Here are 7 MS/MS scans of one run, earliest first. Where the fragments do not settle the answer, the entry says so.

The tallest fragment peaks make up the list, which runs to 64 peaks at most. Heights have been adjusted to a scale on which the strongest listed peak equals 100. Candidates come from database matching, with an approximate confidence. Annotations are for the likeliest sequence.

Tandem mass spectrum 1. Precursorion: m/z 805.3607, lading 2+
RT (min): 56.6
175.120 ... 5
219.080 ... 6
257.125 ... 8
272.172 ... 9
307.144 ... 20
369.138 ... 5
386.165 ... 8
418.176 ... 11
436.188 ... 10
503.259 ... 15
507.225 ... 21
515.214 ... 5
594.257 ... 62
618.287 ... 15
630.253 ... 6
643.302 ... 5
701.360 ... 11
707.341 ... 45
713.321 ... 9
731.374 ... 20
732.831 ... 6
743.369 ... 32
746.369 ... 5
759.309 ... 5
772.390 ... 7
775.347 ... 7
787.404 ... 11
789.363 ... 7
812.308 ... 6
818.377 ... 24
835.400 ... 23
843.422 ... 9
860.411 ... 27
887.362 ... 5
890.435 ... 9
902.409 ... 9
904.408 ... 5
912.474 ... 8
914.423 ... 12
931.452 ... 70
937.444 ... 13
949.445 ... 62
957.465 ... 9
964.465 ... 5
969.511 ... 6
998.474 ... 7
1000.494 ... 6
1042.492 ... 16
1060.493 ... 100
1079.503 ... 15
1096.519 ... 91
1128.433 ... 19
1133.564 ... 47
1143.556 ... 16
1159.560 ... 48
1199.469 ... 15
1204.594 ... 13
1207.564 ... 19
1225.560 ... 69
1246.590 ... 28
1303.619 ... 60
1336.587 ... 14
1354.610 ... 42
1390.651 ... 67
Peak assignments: 175.120 [y1]; 219.080 [b2]; 503.259 [y4]; 618.287 [y5]; 643.302 [y12-H2O++]; 731.374 [y6]; 860.411 [y7]; 914.423 [y8-NH3]; 931.452 [y8]; 1042.492 [y9-H2O]; 1060.493 [y9]; 1159.560 [y10]; 1246.590 [y11]; 1303.619 [y12]; 1390.651 [y13]
Best match: M[Oxidation]ASGSVEAEIDEQAR at M+1
Conf.: confident, 99%
Molecular formula: C63H105N19O28S | Protein's organism: Toxoplasma gondii | Order not fixed by the main ion series: M1-A2, E12-A14

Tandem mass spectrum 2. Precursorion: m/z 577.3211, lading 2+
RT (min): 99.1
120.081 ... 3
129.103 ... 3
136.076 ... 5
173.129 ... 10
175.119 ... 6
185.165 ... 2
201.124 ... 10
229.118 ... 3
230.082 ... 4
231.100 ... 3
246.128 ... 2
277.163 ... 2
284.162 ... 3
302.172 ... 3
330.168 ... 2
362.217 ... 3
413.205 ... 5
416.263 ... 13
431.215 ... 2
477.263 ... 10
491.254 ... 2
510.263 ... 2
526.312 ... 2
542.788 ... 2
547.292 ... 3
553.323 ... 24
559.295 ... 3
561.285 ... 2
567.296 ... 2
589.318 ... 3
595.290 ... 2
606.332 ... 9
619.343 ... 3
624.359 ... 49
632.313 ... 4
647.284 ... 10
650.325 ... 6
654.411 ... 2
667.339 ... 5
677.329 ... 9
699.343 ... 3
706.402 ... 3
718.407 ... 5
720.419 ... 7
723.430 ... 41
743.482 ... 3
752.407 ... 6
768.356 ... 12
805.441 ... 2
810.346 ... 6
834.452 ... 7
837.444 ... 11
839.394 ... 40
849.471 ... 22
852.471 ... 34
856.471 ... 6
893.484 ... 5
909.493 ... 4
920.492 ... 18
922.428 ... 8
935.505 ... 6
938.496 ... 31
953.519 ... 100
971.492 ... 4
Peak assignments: 173.129 [a2]; 175.119 [y1]; 201.124 [b2]; 229.118 [internal EV]; 231.100 [internal TE]; 277.163 [y5++]; 284.162 [b3-H2O]; 302.172 [b3]; 330.168 [internal TEV]; 362.217 [y7++]; 413.205 [b4-H2O]; 416.263 [y4]; 431.215 [b4]; 477.263 [y9++]; 553.323 [y5]; 624.359 [y6]; 706.402 [y7-NH3]; 723.430 [y7]; 834.452 [y8-H2O]; 852.471 [y8]; 935.505 [y9-H2O]; 953.519 [y9]
Best match: SITEVAHGLAR
Conf.: confident, 99%
Molecular formula: C49H84N16O16 | Order not fixed by the main ion series: S1-I2, G8-A10

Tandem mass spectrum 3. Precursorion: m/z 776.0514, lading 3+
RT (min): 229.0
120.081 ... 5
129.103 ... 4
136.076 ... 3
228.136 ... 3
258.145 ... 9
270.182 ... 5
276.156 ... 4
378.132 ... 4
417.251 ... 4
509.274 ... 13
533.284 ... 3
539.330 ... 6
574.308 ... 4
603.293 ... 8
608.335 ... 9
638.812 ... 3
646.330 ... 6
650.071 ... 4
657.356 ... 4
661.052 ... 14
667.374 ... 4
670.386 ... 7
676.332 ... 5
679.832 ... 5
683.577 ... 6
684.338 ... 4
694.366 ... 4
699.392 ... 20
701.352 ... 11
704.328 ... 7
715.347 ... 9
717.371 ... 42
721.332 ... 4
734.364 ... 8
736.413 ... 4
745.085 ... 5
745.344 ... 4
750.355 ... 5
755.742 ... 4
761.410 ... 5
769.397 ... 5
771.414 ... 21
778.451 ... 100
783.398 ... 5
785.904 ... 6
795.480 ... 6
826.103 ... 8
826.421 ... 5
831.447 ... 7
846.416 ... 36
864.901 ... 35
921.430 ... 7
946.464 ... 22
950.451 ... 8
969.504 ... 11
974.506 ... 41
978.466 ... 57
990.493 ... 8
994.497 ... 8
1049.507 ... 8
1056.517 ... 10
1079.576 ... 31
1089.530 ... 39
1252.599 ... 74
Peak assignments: 120.081 [immonium F]; 136.076 [immonium Y]; 228.136 [internal NL]; 258.145 [b3]; 270.182 [internal VIG]; 378.132 [internal FDD]; 603.293 [y4-NH3]; 676.332 [y10++]; 717.371 [y5]; 846.416 [y6]; 864.901 [y13++]; 921.430 [y14++]; 974.506 [y7]; 978.466 [y16++]; 1089.530 [y8]; 1252.599 [y9]
Best match: SAVIGGIFDDVYDKEPW[Dioxidation]NLR
Conf.: fairly confident, 85%
Molecular formula: C105H156N26O34 | Order not fixed by the main ion series: S1-V3, F8-D10, P16-R20

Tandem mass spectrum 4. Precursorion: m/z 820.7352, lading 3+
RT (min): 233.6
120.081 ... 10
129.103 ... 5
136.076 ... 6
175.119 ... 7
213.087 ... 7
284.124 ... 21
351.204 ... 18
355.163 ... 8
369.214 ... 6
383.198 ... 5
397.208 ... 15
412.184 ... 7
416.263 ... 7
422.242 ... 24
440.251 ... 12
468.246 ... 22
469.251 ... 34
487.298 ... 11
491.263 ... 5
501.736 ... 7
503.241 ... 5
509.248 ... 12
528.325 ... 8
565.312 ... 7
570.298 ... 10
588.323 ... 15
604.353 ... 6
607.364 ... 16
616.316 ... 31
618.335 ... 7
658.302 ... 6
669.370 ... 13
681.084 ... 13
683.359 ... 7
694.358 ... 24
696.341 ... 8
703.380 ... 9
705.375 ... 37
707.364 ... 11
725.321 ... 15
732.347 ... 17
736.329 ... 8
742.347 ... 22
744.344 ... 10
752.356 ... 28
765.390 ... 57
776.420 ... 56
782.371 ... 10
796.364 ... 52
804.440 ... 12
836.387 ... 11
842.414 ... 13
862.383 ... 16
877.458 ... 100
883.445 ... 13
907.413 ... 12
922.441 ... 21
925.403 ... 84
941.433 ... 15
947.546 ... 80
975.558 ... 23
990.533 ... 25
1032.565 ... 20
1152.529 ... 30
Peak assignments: 136.076 [immonium Y]; 175.119 [y1]; 383.198 [b8++]; 509.248 [y4]; 565.312 [b6]; 694.358 [b7]; 725.321 [y6]; 765.390 [b8]; 796.364 [y7]; 925.403 [y8]; 1152.529 [y10]
Best match: GHTAVVEALLDAGANIEATDNYGR at M+3
Conf.: tentative, 60%
Lower-ranked matches: GHTAVVEALLDAGAN[Deamidated]IEATDNYGR at M+2 (doubtful, 30%)
Protein's organism: Toxoplasma gondii

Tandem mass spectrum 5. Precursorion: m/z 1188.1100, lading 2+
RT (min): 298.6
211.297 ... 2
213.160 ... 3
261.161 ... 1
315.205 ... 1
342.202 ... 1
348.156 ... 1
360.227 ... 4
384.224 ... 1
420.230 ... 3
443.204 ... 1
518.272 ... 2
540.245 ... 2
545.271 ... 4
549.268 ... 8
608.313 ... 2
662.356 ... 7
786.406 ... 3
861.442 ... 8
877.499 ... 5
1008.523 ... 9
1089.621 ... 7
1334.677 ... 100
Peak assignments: 213.160 [b2]; 261.161 [internal LF]; 360.227 [b3]; 420.230 [y3]; 545.271 [internal PTQFA]; 549.268 [y4]; 662.356 [y5]; 861.442 [y7]; 877.499 [b8]; 1008.523 [y8]; 1334.677 [y11]
Best match: VLFISM[Oxidation]LGYPTQFAQLEC[Carbamidomethyl]LK at M+1
Conf.: fairly confident, 90%
Molecular formula: C110H172N24O30S2 | Protein's organism: Toxoplasma gondii | Order not fixed by the main ion series: V1-L2, I4-G8, P10-Q12, A14-Q15, C18-K20

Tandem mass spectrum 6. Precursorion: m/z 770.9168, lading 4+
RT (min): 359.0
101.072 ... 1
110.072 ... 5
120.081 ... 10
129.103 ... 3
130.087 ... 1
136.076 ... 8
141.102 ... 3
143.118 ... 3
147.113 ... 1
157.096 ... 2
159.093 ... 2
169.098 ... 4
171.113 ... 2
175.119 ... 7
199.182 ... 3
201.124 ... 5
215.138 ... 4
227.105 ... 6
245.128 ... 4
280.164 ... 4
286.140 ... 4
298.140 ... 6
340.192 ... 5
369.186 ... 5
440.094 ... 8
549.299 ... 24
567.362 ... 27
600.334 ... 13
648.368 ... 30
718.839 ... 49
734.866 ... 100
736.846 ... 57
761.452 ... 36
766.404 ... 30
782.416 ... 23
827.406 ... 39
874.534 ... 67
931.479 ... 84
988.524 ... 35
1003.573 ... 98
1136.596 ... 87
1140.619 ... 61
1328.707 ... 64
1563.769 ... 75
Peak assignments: 110.072 [immonium H]; 120.081 [immonium F]; 136.076 [immonium Y]; 141.102 [a2]; 143.118 [internal IG-CO]; 169.098 [b2]; 171.113 [internal IG]; 175.119 [y1]; 201.124 [internal SL]; 227.105 [internal PE]; 245.128 [y2-NH3]; 298.140 [b3]; 549.299 [y5]; 648.368 [y6]; 761.452 [y7]; 766.404 [parent-NH3++++]; 874.534 [y8]; 931.479 [y17++]; 1003.573 [y9]; 1136.596 [y21++]; 1328.707 [y12]
Best match: APEILFHPSLIGLEYAGMHELLVTSVSR at M+1
Conf.: fairly confident, 90%
Molecular formula: C141H223N35O40S | Protein's organism: Toxoplasma gondii | Order not fixed by the main ion series: A1-P2, I4-H7, P8-I11, G12-A16, G17-H19, T24-S27

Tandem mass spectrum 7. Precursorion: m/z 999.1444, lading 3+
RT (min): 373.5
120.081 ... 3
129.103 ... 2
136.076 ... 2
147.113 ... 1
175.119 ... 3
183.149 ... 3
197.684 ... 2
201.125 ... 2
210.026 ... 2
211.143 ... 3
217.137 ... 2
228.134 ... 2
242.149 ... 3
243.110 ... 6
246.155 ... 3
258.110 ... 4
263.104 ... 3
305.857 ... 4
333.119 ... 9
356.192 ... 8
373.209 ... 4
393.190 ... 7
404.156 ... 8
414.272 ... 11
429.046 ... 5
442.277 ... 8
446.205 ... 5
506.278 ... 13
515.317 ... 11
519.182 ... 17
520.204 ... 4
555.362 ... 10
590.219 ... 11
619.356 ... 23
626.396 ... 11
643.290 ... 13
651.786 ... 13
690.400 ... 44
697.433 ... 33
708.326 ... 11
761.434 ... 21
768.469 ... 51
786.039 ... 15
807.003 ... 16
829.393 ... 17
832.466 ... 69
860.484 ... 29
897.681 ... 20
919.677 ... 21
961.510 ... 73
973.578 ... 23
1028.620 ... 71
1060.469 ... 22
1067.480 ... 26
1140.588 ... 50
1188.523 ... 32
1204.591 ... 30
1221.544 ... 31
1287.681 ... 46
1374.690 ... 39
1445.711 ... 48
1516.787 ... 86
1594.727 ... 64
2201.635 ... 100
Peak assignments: 120.081 [immonium F]; 175.119 [y1]; 246.155 [y2]; 258.110 [internal ADA]; 333.119 [b2]; 356.192 [internal IQN]; 393.190 [y3]; 404.156 [b3]; 442.277 [y4-CH4SO]; 506.278 [y4]; 519.182 [b4]; 520.204 [internal FDQE]; 555.362 [y5-CH4SO]; 590.219 [b5]; 619.356 [y5]; 626.396 [y6-CH4SO]; 690.400 [y6]; 697.433 [y7-CH4SO]; 761.434 [y7]; 768.469 [y8-CH4SO]; 832.466 [y8]; 961.510 [y9]; 1060.469 [b9]; 1188.523 [b10]; 1204.591 [y11]; 1374.690 [y13-CH4SO]
Best match: NW[Dioxidation]ADAQTQIQNIAASFDQEAAAILM[Oxidation]AR
Conf.: fairly confident, 90%
Molecular formula: C127H199N37O45S | Protein's organism: Homo sapiens | Order not fixed by the main ion series: N1-W2, Q6-I9, N11-F16, D17-Q18

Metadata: Species listed for the study: Homo sapiens and Toxoplasma gondii RH. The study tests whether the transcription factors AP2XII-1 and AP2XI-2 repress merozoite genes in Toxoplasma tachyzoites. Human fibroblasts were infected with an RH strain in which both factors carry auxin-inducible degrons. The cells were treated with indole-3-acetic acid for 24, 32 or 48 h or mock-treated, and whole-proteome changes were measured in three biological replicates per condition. The sample: strain: RH AP2XII-1 mAID / AP2XI-2 mAID; material: infected human foreskin fibroblast cells; genotype: AP2XII-1 and AP2XI-2 conditional double knockdown (auxin-inducible degron); treatment: indole-3-acetic acid (AP2 depletion); time: 48 h; medium: DMEM with 10% fetal bovine serum. Enzyme used for proteolysis: trypsin. Instrument of acquisition: Q Exactive HF.